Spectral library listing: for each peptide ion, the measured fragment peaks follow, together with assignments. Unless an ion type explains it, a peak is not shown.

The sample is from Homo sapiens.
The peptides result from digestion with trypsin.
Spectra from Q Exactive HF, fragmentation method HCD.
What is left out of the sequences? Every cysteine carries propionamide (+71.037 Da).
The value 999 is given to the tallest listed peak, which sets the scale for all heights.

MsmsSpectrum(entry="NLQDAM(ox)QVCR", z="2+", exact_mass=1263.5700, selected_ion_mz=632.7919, ions=[(72.081,660,"immonium V"),(84.045,196,"immonium Q-NH3"),(86.097,999,"immonium L/I"),(87.056,92,"a1"),(88.040,115,"immonium D"),(101.071,255,"immonium Q"),(175.119,236,"y1"),(200.139,565,"a2"),(228.134,153,"b2"),(349.164,116,"y2"),(356.190,56,"b3"),(576.293,56,"y4")])
Confidence in the match: 0.98

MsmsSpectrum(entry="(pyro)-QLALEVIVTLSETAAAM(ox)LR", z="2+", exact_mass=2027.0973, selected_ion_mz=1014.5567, ions=[(72.082,188,"immonium V"),(84.045,61,"a1"),(86.097,999,"immonium L/I"),(175.119,100,"y1"),(296.162,63,"b3"),(314.172,80,"int ALE"),(342.202,100,"int LEV"),(381.251,189,"a4"),(409.243,282,"b4"),(435.240,50,"y3"),(442.273,40,"y4-CH4SO"),(506.274,48,"y4"),(538.286,358,"b5"),(577.310,70,"y5"),(637.352,346,"b6"),(648.347,49,"y6"),(750.433,94,"b7"),(901.470,58,"y9-CH4SO")])
Confidence in the match: 0.99